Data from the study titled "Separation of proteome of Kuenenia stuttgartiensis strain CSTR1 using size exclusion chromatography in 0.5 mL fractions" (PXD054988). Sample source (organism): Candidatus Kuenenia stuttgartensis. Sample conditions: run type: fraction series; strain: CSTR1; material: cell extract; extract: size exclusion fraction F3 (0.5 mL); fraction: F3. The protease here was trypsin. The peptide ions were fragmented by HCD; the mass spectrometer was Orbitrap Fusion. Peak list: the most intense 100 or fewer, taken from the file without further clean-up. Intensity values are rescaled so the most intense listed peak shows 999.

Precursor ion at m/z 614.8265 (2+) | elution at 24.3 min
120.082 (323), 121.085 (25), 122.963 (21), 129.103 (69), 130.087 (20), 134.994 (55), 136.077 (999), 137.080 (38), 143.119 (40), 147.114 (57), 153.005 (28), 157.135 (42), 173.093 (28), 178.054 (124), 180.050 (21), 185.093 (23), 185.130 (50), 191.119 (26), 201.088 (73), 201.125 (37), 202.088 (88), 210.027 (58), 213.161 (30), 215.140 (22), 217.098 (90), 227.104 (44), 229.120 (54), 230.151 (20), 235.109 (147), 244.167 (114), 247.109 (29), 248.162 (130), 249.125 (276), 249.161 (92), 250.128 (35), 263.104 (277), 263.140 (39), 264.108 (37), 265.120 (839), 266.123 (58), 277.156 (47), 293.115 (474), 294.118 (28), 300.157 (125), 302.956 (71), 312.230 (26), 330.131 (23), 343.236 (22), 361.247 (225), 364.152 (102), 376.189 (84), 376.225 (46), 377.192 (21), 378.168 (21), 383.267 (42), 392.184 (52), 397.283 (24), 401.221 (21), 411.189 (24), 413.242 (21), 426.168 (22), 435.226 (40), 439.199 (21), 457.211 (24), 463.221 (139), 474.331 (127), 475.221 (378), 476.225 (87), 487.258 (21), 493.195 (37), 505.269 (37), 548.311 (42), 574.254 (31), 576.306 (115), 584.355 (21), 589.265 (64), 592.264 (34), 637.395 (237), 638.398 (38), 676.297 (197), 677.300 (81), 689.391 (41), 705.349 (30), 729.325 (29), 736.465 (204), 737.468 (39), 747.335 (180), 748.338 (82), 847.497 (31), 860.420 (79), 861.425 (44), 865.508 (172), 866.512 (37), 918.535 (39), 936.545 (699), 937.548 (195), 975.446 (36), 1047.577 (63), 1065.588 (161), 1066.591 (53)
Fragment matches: 129.10 y1-18, 130.09 y1-17, 136.08 Y immonium, 137.08 Y immonium isotope, 147.11 y1, 173.09 int(EA-28), 201.09 int(EA), 201.13 int(EV-28), 215.14 int(LT), 229.12 int(EV), 230.15 y2-18, 248.16 y2, 249.16 int(YI-28), 263.14 int(VY), 265.12 a2, 266.12 a2 isotope, 277.16 int(YI), 293.12 b2, 294.12 b2 isotope, 300.16 int(AEV), 330.13 int(EAE), 343.24 y3-18, 361.25 y3, 364.15 b3, 376.23 int(VYI), 392.18 int(EVY), 463.22 int(AEVY), 474.33 y4, 493.20 b4, 505.27 int(EVYI), 574.25 b5-18, 592.26 b5, 637.40 y5, 638.40 y5 isotope, 736.47 y6, 737.47 y6 isotope, 847.50 y7-18, 865.51 y7, 866.51 y7 isotope, 918.54 y8-18, 936.55 y8, 937.55 y8 isotope, 1047.58 y9-18, 1065.59 y9, 1066.59 y9 isotope
Sequence: YEAEVYILTK
Confidence in the match: 0.99
Formula: C58H89N11O18; Calculated monoisotopic mass: 1227.6387 Da; Intensity explained: 60%; Bond coverage: 9 of 9